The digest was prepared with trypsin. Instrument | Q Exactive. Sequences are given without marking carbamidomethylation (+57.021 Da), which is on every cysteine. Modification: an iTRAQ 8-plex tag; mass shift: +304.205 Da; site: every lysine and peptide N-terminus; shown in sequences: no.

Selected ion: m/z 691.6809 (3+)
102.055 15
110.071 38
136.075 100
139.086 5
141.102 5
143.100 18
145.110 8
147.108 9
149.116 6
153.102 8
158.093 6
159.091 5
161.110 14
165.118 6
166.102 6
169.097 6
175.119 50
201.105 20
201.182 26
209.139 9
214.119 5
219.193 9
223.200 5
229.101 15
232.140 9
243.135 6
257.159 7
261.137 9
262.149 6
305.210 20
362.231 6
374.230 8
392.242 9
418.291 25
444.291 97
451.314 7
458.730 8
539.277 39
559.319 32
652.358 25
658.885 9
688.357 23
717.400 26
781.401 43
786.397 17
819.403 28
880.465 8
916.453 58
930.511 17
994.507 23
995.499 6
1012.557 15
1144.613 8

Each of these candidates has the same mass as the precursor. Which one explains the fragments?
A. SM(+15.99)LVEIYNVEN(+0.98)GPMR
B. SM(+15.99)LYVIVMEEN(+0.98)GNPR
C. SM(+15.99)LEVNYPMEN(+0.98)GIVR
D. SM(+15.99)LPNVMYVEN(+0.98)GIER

Choice C (SM(+15.99)LEVNYPMEN(+0.98)GIVR).

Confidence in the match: firm, 99%
Annotation:
ion	m/z
y1	175.119
y4	444.291
y5	559.319
y6	688.357
y7	819.403
y8	916.453
y8 2+	458.730
b1	392.242
b2	539.277
b3	652.358
b4	781.401
b5	880.465
b6	994.507
y1-NH3	158.093
y2-NH3	257.159
b4-CH4SO	717.400
b6-CH4SO	930.511
internal PM-CO	201.105
internal VN	214.119
internal PM	229.101
internal LE	243.135
Imm-E	102.055
Imm-Y	136.075
tag ion	305.210